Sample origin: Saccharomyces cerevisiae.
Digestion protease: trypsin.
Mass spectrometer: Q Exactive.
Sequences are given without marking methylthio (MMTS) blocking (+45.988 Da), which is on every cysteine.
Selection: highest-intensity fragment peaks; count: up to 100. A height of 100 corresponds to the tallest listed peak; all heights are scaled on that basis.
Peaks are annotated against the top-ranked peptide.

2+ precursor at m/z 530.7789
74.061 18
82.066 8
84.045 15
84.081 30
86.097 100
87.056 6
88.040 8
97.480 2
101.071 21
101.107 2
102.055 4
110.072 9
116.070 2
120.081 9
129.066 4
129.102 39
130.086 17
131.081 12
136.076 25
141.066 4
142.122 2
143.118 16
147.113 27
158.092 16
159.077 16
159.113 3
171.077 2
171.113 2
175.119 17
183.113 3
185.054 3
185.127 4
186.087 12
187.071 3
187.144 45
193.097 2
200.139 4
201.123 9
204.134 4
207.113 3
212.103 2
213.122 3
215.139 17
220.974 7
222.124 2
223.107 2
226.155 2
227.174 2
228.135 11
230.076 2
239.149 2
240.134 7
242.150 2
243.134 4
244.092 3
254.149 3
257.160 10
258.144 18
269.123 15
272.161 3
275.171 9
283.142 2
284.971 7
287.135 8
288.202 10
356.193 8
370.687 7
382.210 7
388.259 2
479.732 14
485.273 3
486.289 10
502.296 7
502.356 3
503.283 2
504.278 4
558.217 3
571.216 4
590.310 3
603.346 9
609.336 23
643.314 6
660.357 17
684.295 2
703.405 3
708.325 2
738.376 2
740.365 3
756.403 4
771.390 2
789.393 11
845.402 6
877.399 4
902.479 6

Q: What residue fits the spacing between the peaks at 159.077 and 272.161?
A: Difference 113.084, in line with leucine or isoleucine (L/I) (residue mass 113.084).

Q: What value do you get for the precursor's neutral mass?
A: 1059.543 Da, i.e. (m/z − 1.00728) × 2.

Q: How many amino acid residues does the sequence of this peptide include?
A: Peptide length = 10 residues.

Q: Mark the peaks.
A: 147.113 y1; 486.289 y4; 660.357 y6; 789.393 y7; 902.479 y8; 159.077 b2; 272.161 b3; 129.102 y1-H2O; 130.086 y1-NH3; 258.144 y2-H2O; 771.390 y7-H2O; 141.066 b2-H2O; 254.149 b3-H2O; 131.081 a2; 84.045 E-H2O immonium; 84.081 K-NH3 immonium; 86.097 L/I immonium; 101.107 K immonium; 102.055 E immonium

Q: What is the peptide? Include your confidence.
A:
- SALESSPLEK [0.99]

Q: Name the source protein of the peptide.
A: Protein MON2 (MON2, P48563), residues 447 to 456.